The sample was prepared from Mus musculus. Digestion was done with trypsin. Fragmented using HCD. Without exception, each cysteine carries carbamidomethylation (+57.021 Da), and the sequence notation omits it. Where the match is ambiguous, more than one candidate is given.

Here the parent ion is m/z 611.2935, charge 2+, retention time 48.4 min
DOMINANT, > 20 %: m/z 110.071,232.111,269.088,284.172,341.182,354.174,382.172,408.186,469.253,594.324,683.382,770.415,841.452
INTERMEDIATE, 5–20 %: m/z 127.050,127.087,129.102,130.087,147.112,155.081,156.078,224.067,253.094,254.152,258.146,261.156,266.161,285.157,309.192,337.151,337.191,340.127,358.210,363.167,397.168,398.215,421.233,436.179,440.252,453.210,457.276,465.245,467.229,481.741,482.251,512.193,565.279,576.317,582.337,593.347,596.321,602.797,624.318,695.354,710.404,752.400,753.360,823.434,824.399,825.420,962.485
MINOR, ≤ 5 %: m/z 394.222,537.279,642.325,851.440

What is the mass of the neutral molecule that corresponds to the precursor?
Mass (neutral) 1220.572 Da, computed as (m/z − 1.00728) × 2.

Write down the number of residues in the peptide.
10 residues.

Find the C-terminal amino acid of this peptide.
K, lysine.

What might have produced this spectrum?
CVHDLQAHNK (98%)

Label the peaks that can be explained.
147.112 -> y1, 261.156 -> y2, 398.215 -> y3, 469.253 -> y4, 710.404 -> y6, 825.420 -> y7, 962.485 -> y8, 481.741 -> y8++, 397.168 -> b3, 512.193 -> b4, 129.102 -> y1-H2O, 130.087 -> y1-NH3, 232.111 -> a2, 110.071 -> H immonium

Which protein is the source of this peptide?
F-box-like/WD repeat-containing protein TBL1XR1 (Tbl1xr1, Q8BHJ5), residues 383 to 392.